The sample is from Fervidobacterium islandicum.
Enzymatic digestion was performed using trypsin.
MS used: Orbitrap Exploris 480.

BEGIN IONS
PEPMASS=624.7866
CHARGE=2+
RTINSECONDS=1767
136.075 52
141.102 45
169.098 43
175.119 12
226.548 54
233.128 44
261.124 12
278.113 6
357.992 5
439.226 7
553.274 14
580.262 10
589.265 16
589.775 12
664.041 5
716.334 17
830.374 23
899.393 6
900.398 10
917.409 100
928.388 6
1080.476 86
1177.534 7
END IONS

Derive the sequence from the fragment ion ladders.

Neutral mass 1247.559 Da (precursor m/z 624.7866, 2+).

y series, read from the C-terminus, beginning at water plus a proton (19.018):
y1 175.119: +156.101 = R
y3 439.226: +264.107 = tentatively T + Y, order unknown
y4 553.274: +114.048 = N
y5 716.334: +163.060 = Y
y6 830.374: +114.040 = N
y7 917.409: +87.035 = S
y8 1080.476: +163.067 = Y
y9 1177.534: +97.058 = P
From the end of the y ladder to the whole peptide (MH+): 71.03 = A

What the steps support is APYSNYN[264.107]R; they leave the rest open.

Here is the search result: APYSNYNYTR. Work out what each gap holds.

264.107 = YT (calculated 264.111)
Total: 1247.557 Da calculated, 1247.559 Da from the precursor.

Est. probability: 99%
Peak annotations: Imm-Y 136.075; a2 141.102; b2 169.098; y1 175.119; internal-PY-CO 233.128; internal-PY 261.124; internal-NY 278.113; y3 439.226; y4 553.274; y9-H2O 2+ 580.262; y9 2+ 589.265; y5 716.334; y6 830.374; y7-H2O 899.393; y7-NH3 900.398; y7 917.409; y8 1080.476; y9 1177.534